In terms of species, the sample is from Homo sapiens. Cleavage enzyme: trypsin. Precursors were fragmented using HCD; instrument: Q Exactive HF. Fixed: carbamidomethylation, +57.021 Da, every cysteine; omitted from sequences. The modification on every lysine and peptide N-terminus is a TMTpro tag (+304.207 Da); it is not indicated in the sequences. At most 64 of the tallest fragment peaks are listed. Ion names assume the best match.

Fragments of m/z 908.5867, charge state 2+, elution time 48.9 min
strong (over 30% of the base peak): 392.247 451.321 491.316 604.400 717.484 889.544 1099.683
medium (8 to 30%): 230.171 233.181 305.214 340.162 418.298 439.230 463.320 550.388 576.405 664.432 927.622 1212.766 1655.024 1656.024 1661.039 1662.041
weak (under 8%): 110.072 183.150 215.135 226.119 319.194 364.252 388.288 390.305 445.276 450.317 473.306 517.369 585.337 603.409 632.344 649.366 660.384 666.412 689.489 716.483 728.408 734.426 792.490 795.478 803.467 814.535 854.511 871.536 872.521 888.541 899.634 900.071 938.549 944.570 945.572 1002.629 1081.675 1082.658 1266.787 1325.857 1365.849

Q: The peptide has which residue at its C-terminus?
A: K, that is, lysine.

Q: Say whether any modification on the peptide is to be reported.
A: Nope.

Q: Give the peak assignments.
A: y1 (451.321); y2 (550.388); y3 (664.432); y4 (792.490); y5 (889.544); y5(2+) (445.276); y6 (1002.629); y7 (1099.683); y8 (1212.766); y9 (1325.857); b1 (392.247); b2 (491.316); b3 (604.400); b4 (717.484); b5 (814.535); b6 (927.622); b9 (1266.787); b10 (1365.849); y5-17 (872.521); y7-17 (1082.658); b2-18 (473.306); a1 (364.252); a2 (463.320); a3 (576.405); a4 (689.489); p-17(2+) (900.071); internal-PQ (226.119); internal-PQN (340.162); internal-PQNV (439.230); internal-PLPQNV (649.366); intact tag (305.214)

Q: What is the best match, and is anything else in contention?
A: SVILPLPQNVK
Confidence: very high, 99%

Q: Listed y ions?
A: y1, y2, y3, y4, y5, y6, y7, y8 and y9.

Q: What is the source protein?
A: Translation initiation factor eIF2 assembly protein (CDC123, O75794), residues 25 to 35.

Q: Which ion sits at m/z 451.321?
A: The m/z 451.321 peak is y1, meaning the last residue (K), charge 1+.

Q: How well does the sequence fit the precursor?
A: Calculated m/z 908.5812 implies an error of +6.0 ppm.